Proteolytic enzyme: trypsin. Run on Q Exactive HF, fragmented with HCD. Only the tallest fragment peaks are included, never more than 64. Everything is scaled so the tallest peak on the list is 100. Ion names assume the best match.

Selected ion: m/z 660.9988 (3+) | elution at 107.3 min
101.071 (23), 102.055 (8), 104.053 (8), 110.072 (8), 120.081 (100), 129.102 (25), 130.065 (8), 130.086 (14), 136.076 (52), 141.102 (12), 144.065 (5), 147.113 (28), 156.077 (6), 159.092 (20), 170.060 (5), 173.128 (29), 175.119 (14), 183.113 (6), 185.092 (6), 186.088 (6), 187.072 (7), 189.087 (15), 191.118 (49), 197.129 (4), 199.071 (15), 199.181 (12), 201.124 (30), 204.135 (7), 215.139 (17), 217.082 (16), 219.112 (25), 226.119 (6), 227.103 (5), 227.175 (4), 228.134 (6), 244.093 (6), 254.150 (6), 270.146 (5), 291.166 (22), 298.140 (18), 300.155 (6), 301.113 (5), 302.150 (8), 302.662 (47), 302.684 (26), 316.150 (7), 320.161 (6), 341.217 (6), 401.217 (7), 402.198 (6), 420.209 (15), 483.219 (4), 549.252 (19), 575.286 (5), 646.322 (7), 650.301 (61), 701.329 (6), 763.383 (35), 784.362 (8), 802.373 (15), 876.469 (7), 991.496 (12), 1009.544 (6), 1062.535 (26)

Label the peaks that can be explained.
147.113 y1 +K, 204.135 y2 +G, 291.166 y3 +S, 420.209 y4 +E, 549.252 y5 +E, 650.301 y6 +T, 763.383 y7 +I, 876.469 y8 +L, 991.496 y9 +D, 1062.535 y10 +A, 219.112 b2 +AF, 320.161 b3 +T, 129.102 y1-H2O, 130.086 y1-NH3, 402.198 y4-H2O, 302.150 b3-H2O, 401.217 b4-H2O, 701.329 b7-H2O, 802.373 b8-H2O, 191.118 a2, 173.128 int TV-CO, 183.113 int TV-H2O, 186.088 int GQ, 187.072 int AD, 189.087 int ES-CO, 197.129 int IT-H2O, 199.071 int ES-H2O, 199.181 int LI-CO, 201.124 int TV, 215.139 int IT, 217.082 int ES, 227.175 int LI, 298.140 int TVD-H2O, 300.155 int ADL, 301.113 int DGQ, 316.150 int TVD, 101.071 immonium Q, 102.055 immonium E, 120.081 immonium F

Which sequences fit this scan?
AFTVDGQTVADLITEESGK
How sure: 99%

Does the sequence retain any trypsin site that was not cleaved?
No.

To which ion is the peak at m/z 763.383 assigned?
The ion observed at m/z 763.383 is y7. It represents the last 7 residues (ITEESGK), charge 1+.